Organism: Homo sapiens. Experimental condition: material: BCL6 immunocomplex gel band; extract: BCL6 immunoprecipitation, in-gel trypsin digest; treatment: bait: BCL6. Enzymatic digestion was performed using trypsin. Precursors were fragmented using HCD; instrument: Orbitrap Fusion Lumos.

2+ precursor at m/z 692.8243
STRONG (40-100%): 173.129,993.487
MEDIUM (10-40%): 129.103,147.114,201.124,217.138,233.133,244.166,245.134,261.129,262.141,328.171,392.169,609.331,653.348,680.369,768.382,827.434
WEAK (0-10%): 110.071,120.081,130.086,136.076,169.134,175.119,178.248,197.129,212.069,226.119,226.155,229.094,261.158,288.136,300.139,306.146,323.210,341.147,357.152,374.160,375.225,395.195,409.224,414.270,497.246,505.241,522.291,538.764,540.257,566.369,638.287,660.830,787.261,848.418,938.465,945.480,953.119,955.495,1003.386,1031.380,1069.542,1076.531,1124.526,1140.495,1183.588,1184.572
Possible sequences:
1) M(ox)LMPQDIMAYR [very likely, 90%]
2) MLM(ox)PQDIMAYR [long shot, 5%]
The peaks do not settle the modification site.
Elemental formula: C59H97N15O17S3
Monoisotopic mass: 1383.6349 Da
Explained intensity: 43%
Bonds covered: 7 of 10
Peaks accounted for under the best match: [(993.487, "y8"), (261.129, "b2"), (392.169, "b3"), (233.133, "a2"), (653.348, "y5"), (328.171, "b3-CH4SO"), (768.382, "y6"), (497.246, "y8(2+)"), (660.830, "precursor-CH4SO(2+)"), (1124.526, "y9"), (175.119, "y1"), (540.257, "y4"), (341.147, "int. PQD"), (197.129, "b2-CH4SO"), (136.076, "immonium Y"), (409.224, "y3"), (374.160, "b3-H2O")]
Probable second peptide in the scan: SLNNQFASFIDK (2+), giving y1 147.114, b2 201.124, y2 262.141, y3 375.225, y4 522.291, y5 609.331, y6 680.369, y7 827.434, y8 955.495, y9 1069.542, y10 1183.588